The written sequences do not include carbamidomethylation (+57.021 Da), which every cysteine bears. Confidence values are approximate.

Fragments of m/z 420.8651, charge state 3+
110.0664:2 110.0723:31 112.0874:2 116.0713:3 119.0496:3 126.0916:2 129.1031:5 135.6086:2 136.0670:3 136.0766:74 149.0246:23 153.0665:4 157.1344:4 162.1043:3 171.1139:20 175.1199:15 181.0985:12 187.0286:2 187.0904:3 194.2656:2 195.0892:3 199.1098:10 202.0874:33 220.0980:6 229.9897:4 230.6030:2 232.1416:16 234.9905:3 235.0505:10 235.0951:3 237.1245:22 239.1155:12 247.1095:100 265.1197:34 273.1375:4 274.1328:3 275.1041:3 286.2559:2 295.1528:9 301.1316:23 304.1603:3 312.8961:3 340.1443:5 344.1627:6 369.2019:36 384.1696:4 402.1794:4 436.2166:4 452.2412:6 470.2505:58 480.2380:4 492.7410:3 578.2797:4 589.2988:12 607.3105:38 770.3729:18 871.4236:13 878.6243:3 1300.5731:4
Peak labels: {"175.1199": "y1 +R", "232.1416": "y2 +G", "369.2019": "y3 +H", "470.2505": "y4 +T", "607.3105": "y5 +H", "304.1603": "y5^2+", "770.3729": "y6 +Y", "871.4236": "y7 +T", "436.2166": "y7^2+", "452.2412": "y4-H2O", "589.2988": "y5-H2O", "295.1528": "y5-H2O^2+", "275.1041": "b2-H2O", "265.1197": "a2", "171.1139": "int PT-CO", "181.0985": "int PT-H2O", "195.0892": "int HG", "199.1098": "int PT", "239.1155": "int HT", "273.1375": "int YH-CO", "301.1316": "int YH", "384.1696": "int TYH-H2O", "402.1794": "int TYH", "110.0723": "immonium H", "112.0874": "immonium R-NH3", "136.0766": "immonium Y"}
Best hit: EYPTYHTHGR (confidence 0.99)
Mods: none
Precursor mass error: +4.1 ppm
Share of listed intensity explained: 62%
Backbone bonds with an ion: 7 of 9
Source protein: Mucin-1 (MUC1, P15941)
Organism: Homo sapiens
Measured neutral mass: 1259.573 Da
Residues the ladder does not order: E1-P3

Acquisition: The analysed material came from Homo sapiens. The fragments were produced by HCD.